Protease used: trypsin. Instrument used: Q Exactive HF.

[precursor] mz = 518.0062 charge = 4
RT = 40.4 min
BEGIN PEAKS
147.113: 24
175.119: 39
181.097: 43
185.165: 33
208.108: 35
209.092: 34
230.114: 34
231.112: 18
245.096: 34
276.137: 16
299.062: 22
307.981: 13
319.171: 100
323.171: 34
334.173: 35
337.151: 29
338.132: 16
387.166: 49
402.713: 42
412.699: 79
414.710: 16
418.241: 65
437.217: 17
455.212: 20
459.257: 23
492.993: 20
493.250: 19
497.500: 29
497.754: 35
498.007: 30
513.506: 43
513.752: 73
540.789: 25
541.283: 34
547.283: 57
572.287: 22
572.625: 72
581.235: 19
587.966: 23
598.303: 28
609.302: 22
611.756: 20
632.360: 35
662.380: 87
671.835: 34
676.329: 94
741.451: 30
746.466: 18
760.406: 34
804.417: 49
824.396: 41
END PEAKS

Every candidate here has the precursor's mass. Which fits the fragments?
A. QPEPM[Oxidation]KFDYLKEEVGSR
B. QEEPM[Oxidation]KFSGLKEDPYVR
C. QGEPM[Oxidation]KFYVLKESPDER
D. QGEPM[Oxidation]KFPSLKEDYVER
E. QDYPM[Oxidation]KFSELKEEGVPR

Candidate A. b and y ions with a match: 12 for A, 1 for B, 1 for C, 1 for D and 2 for E.

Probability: 99%
Annotation: {"y1": 175.119, "y3": 319.171, "y4": 418.241, "y5": 547.283, "y6": 676.329, "y7": 804.417, "y7^2+": 402.713, "y8^2+": 459.257, "y9^2+": 540.789, "y10^2+": 598.303, "y11^2+": 671.835, "y14^3+": 572.287, "b2-18": 208.108, "b2-17": 209.092, "b3-18": 337.151, "b3-17": 338.132, "b5-18": 581.235, "precursor-18^4+": 513.506, "precursor-17^4+": 513.752, "int(PM[Oxidation])": 245.096, "int(M[Oxidation]K)": 276.137}